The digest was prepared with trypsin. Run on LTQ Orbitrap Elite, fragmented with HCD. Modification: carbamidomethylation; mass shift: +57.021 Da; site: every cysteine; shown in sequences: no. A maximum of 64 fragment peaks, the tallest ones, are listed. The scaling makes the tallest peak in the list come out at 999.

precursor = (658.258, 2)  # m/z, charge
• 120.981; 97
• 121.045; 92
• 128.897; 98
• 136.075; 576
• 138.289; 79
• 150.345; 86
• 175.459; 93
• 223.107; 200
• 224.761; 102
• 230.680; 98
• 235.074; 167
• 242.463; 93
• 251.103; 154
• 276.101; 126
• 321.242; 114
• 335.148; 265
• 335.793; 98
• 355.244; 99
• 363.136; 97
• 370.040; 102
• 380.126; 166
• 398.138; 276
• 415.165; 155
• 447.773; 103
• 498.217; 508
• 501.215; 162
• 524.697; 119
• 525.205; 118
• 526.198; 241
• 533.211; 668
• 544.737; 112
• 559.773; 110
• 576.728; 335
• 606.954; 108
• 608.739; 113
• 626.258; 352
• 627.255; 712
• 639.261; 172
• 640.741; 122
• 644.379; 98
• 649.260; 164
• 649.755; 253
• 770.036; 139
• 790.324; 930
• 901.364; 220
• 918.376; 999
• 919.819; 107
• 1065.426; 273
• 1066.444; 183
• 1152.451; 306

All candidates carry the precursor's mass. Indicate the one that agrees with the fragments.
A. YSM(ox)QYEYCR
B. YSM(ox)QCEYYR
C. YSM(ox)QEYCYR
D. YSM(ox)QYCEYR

Result: A, YSM(ox)QYEYCR. Matched b and y ions stand at 12 for A, 9 for B, 10 for C and 10 for D.

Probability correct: 0.99
Explained peaks: 136.075 [imm Y]; 223.107 [a(2)]; 235.074 [internal-SM(ox)]; 251.103 [b(2)]; 276.101 [internal-M(ox)Q]; 335.148 [y(2)]; 363.136 [internal-SM(ox)Q]; 380.126 [b(3)-H2O]; 398.138 [b(3)]; 498.217 [y(3)]; 501.215 [y(7)-CH4SO 2+]; 524.697 [y(7)-NH3 2+]; 526.198 [b(4)]; 533.211 [y(7) 2+]; 576.728 [y(8) 2+]; 626.258 [prec-CH4SO 2+]; 627.255 [y(4)]; 649.260 [prec-H2O 2+]; 649.755 [prec-NH3 2+]; 790.324 [y(5)]; 901.364 [y(6)-NH3]; 918.376 [y(6)]; 1065.426 [y(7)]; 1152.451 [y(8)]